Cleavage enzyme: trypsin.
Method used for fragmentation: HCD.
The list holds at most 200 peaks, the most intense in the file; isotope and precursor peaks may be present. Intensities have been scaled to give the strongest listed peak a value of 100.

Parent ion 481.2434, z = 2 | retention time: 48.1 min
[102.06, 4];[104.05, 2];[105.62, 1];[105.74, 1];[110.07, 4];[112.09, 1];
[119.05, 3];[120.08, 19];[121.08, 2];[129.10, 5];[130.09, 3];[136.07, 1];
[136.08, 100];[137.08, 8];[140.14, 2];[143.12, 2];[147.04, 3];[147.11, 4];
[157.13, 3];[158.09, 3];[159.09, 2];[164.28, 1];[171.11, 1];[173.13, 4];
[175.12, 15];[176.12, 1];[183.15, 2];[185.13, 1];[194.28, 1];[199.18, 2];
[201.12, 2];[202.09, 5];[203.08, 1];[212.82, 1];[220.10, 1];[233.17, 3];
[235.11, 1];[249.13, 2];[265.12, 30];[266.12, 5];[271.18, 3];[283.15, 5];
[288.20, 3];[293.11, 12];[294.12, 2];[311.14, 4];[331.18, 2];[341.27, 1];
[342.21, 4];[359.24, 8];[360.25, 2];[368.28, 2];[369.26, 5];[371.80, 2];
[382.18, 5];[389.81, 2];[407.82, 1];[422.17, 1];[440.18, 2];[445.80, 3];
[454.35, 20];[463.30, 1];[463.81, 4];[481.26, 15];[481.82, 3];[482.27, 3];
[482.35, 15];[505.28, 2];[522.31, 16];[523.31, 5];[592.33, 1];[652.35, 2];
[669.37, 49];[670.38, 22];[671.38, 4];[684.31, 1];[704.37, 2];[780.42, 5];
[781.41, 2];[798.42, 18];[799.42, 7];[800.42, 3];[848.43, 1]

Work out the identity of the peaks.
136.08,imm(Y)
669.37,y(5)
265.12,a(2)
670.38,y(5) M+1
120.08,imm(F)
798.42,y(6)
522.31,y(4)
175.12,y(1)
293.11,b(2)
359.24,y(3)
137.08,imm(Y) M+1
799.42,y(6) M+1
382.18,internal-FYA
283.15,internal-FY-CO
266.12,a(2) M+1
523.31,y(4) M+1
311.14,internal-FY
671.38,y(5) M+2
102.06,imm(E)
342.21,y(3)-NH3
271.18,y(2)-NH3
158.09,y(1)-NH3
157.13,internal-AL-CO
288.20,y(2)
652.35,y(5)-NH3
505.28,y(4)-NH3
294.12,b(2) M+1
121.08,imm(F) M+1
440.18,b(3)
360.25,y(3) M+1
422.17,b(3)-H2O
185.13,internal-AL
235.11,internal-YA
176.12,y(1) M+1
112.09,imm(R-NH3)

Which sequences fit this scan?
* YEFYALR (prob. 99%)

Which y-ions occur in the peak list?
y1, y2, y3, y4, y5 and y6.

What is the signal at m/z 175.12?
Peak at m/z 175.12, assigned y(1): the last residue (R), charge 1+.